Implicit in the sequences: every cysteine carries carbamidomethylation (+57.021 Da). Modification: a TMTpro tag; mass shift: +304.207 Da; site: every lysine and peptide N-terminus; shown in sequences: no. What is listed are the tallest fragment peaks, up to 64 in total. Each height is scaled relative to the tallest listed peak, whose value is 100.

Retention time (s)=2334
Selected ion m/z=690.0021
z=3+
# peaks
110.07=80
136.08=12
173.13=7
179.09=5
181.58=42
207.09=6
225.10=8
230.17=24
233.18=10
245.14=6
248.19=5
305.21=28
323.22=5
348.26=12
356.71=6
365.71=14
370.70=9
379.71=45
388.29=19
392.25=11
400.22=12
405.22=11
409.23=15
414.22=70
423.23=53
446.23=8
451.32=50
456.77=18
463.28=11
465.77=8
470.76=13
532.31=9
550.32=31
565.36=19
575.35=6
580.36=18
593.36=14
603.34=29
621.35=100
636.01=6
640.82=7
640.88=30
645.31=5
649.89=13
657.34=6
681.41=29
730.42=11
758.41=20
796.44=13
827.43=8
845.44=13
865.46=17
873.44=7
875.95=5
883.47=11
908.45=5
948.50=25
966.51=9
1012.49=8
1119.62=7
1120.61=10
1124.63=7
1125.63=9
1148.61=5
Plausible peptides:
1. SASAHSIM[Oxidation]S[Phospho]DTEK, probability 50%
2. SASAHS[Phospho]IM[Oxidation]SDTEK, probability 45%
The peaks do not settle the modification site.
Neutral mass: 2066.984 Da
Identified fragments under the best match: {"immonium H": 110.07, "internal HS-H2O": 207.09, "internal HS": 225.10, "tag ion": 305.21, "b5-H2O²⁺": 370.70, "b5²⁺": 379.71, "b1": 392.25, "b6-H2O²⁺": 414.22, "b6²⁺": 423.23, "y1": 451.32, "b2": 463.28, "b7-H2O²⁺": 470.76, "b3-H2O": 532.31, "b3": 550.32, "y2": 580.36, "a4": 593.36, "b4-H2O": 603.34, "b4": 621.35, "b10-H3PO4²⁺": 645.31, "precursor-H3PO4³⁺": 657.34, "y3": 681.41, "a5": 730.42, "b5": 758.41, "y4": 796.44, "b6-H2O": 827.43, "b6": 845.44, "y5-H3PO4": 865.46, "y6-H3PO4": 1012.49}

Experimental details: Organism: Plasmodium falciparum 3D7. Sample conditions: strain: 3D7; material: schizonts; treatment: compound 2 for 2 h then washout for 15 min; extract: phosphopeptides (SMOAC TiO2 and Fe-NTA), high pH reversed-phase fraction; tmt mix: PKG-GFP control, pkg T695A and pkg T695E lines (rapamycin treated), 3 biological x 2 technical replicates; fraction: 4. The proteins underwent trypsin digestion. Data were collected with HCD fragmentation on Orbitrap Eclipse.